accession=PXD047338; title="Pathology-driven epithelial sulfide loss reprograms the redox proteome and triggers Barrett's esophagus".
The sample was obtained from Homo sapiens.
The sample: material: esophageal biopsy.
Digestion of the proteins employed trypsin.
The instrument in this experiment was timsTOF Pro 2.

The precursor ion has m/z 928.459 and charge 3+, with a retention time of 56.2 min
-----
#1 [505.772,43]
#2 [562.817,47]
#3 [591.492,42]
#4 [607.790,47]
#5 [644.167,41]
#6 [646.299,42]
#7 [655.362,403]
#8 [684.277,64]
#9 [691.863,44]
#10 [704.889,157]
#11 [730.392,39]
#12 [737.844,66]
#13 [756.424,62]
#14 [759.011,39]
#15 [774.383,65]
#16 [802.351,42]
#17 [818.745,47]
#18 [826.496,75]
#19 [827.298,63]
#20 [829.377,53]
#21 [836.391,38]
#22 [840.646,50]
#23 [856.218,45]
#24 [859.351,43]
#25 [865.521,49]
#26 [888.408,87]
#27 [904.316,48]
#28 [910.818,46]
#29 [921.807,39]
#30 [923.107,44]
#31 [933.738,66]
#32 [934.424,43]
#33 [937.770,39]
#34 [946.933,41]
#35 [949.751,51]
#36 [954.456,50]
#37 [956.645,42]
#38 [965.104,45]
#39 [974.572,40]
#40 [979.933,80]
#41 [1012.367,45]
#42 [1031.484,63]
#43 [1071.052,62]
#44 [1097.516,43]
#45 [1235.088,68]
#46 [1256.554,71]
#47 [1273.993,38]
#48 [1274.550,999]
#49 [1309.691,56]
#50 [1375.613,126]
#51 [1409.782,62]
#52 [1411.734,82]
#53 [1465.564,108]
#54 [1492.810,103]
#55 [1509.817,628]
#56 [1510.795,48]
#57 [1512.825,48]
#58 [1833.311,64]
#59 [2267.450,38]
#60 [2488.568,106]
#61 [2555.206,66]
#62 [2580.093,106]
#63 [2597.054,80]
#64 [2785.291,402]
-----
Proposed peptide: KTLPLTTAPEAGEVTPSDSGGQEDSPAK
Conf.: 90%
Modifications: none
Calculated mass: 2782.3509 Da
Share of listed intensity explained: 49%
Backbone bonds with an ion: 8 of 27
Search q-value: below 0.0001
Taxon: Homo sapiens
Residues whose order the peaks leave open: K1-A8, P9-G12, P16-S19, G20-Q22, E23-S25, P26-K28
Explained peaks: 646.299 [y6+], 655.362 [b13++], 704.889 [b14++], 737.844 [y15++], 802.351 [y16++], 826.496 [b8+], 888.408 [y9+], 1235.088 [b25++], 1256.554 [y13-H2O+], 1274.550 [y13+], 1309.691 [b13+], 1375.613 [y14+], 1492.810 [b15-NH3+], 1509.817 [b15+]